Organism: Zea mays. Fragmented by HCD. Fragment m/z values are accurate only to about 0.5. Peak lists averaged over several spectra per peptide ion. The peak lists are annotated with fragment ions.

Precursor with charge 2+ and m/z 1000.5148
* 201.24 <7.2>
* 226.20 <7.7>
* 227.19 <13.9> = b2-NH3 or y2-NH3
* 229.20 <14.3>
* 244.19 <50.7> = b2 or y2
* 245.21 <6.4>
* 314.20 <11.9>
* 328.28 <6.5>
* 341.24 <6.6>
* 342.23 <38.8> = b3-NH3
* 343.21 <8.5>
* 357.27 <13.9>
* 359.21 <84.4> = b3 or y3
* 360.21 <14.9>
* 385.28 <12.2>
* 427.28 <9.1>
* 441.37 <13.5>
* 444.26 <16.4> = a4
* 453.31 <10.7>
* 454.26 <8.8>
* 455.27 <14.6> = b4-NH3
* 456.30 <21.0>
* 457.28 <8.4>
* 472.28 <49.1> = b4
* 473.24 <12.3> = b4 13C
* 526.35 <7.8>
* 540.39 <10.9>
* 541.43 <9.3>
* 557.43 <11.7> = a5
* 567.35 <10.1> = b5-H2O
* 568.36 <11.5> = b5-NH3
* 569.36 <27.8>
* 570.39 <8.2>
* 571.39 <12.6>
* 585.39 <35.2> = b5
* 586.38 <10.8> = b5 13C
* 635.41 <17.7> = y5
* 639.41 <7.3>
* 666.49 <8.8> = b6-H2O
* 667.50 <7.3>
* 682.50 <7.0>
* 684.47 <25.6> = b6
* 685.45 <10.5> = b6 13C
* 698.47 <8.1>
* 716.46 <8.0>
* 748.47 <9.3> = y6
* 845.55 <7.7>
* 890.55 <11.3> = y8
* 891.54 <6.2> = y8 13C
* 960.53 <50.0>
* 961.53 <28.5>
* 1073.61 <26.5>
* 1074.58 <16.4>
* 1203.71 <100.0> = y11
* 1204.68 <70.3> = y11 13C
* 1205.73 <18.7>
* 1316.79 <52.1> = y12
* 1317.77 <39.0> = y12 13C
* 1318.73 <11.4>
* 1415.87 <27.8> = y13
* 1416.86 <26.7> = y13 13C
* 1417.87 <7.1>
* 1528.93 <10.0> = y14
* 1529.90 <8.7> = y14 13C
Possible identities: {"DQDLLVLPTDAALFEDPK": 0.99}
Modified residues: none; Elemental formula: C90H142N20O31; Calculated monoisotopic mass: 1999.0150 Da; Explained intensity: 63%; Bond coverage: 7 of 17; Residues whose order the peaks leave open: D1-L4, P8-D10, F14-K18